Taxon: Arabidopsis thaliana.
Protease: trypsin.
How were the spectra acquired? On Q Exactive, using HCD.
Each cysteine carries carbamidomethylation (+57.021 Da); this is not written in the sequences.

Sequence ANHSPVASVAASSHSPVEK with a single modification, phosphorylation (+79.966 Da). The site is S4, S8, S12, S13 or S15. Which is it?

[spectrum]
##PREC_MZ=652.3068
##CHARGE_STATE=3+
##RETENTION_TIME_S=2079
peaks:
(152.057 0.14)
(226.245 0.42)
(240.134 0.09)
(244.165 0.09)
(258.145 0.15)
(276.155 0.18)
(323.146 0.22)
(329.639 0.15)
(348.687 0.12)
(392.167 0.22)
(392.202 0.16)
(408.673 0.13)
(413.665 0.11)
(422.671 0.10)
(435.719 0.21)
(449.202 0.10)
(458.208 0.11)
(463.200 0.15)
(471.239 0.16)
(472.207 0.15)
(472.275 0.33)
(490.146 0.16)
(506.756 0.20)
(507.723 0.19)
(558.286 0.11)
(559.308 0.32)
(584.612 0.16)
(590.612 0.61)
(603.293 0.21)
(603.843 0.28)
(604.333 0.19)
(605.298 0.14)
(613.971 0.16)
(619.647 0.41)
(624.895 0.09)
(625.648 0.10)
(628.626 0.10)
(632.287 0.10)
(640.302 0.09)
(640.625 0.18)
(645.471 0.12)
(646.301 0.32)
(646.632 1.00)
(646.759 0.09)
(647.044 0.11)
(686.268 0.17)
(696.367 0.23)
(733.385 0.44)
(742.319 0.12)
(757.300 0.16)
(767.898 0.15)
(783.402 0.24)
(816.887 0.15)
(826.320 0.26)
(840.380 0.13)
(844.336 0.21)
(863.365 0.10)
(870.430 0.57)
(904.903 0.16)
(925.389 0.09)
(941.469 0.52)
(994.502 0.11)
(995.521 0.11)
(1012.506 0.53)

Ion evidence (b6 at 686.268, y15^2+ at 733.385 and b7 at 757.300) fits S4, not S8. Evidence: y8 at 870.430, y9 at 941.469 and y10 at 1012.506. Fits S4. Does not fit S12. The ion evidence from y8 at 870.430, y9 at 941.469 and y10 at 1012.506 matches a modified S4 and not a modification on S13. The modification resides on S4; written in full, ANHS[Phospho]PVASVAASSHSPVEK.

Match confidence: very strong
Explained peaks:
y2-18: 258.15
y2: 276.16
b3: 323.15
y6^2+: 348.69
b4-98: 392.17
y7^2+: 392.20
b8-18^2+: 413.67
b8^2+: 422.67
y8^2+: 435.72
b9-18^2+: 463.20
y9^2+: 471.24
b9^2+: 472.21
y4: 472.28
b4: 490.15
y10^2+: 506.76
b10^2+: 507.72
y5: 559.31
y17^3+: 590.61
parent-98^3+: 619.65
y18^3+: 628.63
parent-18^3+: 646.30
parent-17^3+: 646.63
b6: 686.27
y6: 696.37
y15^2+: 733.39
b15^2+: 742.32
b7: 757.30
y16-98^2+: 767.90
y7: 783.40
y16^2+: 816.89
b8-18: 826.32
b17^2+: 840.38
b8: 844.34
y8: 870.43
b18^2+: 904.90
b9-18: 925.39
y9: 941.47
y10-18: 994.50
y10: 1012.51